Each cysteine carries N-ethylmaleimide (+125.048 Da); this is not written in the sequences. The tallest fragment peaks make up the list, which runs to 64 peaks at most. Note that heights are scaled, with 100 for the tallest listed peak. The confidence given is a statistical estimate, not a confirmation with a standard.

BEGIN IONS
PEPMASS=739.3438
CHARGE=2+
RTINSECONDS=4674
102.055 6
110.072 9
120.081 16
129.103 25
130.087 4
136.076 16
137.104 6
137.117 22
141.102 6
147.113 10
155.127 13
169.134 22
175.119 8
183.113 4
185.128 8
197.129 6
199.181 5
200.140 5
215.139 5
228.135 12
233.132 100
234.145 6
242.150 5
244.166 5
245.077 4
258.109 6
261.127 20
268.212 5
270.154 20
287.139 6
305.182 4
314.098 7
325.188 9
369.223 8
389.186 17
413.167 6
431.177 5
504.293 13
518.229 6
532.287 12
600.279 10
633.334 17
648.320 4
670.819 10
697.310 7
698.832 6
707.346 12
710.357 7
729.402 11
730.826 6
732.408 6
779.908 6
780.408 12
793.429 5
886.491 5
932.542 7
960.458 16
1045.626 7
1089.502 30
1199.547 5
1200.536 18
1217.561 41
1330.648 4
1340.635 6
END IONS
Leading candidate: M(+15.99)IQECVTYVDK(+8.01) (0.99)
Chemical formula: C57[13C]6H100N12[15N]2O22S2; Calculated mass: 1476.6720 Da; Precursor error: +0.7 ppm; Share of listed intensity explained: 59%; Backbone bonds with an ion: 10 of 10; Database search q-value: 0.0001; Protein: GH11341p (Rpn5, Q9V3Z4); Observed mass: 1476.673 Da
Explained peaks: 155.127 y1; 270.154 y2; 369.223 y3; 532.287 y4; 633.334 y5; 732.408 y6; 960.458 y7; 1089.502 y8; 1217.561 y9; 1330.648 y10; 261.127 b2; 389.186 b3; 518.229 b4; 137.117 y1-H2O; 1199.547 y9-H2O; 1200.536 y9-NH3; 600.279 y9-H2O++; 197.129 b2-CH4SO; 325.188 b3-CH4SO; 233.132 a2; 707.346 precursor-CH4SO++; 730.826 precursor-NH3++; 242.150 int IQ; 258.109 int QE; 102.055 Imm-E; 136.076 Imm-Y

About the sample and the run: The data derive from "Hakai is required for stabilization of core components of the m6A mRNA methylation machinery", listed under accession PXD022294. Derived from Drosophila melanogaster. Recorded for this sample: strain: S2R+; material: cells; silac mix: Hakai knockdown (heavy) vs lacZ control knockdown (light), forward. Enzyme: trypsin. Instrument: Q Exactive Plus, HCD.